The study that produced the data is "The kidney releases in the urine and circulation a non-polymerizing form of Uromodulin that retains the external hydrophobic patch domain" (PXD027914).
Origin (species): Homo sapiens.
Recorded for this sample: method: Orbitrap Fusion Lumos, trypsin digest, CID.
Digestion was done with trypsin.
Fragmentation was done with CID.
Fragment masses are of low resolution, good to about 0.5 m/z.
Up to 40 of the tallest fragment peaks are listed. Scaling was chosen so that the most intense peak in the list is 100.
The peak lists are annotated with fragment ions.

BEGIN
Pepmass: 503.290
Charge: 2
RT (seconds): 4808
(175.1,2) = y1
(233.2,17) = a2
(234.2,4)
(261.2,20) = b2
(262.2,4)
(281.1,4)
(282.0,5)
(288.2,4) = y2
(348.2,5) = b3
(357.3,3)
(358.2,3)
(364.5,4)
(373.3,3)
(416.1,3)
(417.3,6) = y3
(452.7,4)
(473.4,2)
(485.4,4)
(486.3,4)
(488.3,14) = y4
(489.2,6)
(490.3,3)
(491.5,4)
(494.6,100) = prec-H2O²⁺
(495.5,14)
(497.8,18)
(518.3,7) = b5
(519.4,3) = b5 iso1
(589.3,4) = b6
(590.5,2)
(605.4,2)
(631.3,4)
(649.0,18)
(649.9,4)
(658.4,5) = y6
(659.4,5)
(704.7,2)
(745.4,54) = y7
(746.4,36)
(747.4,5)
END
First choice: LFSGLAELR, high, 99%
Modified residues: none
Chemical formula: C46H76N12O13
Calculated monoisotopic mass: 1004.5655 Da
Share of listed intensity explained: 58%
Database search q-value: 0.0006
Source protein: Insulin-like growth factor-binding protein complex acid labile subunit (IGFALS, P35858)
Organism: Homo sapiens
Observed mass: 1004.565 Da
Peptide ends: one end was not made by the enzyme
Order not shown by the fragments: L1-F2, G4-L5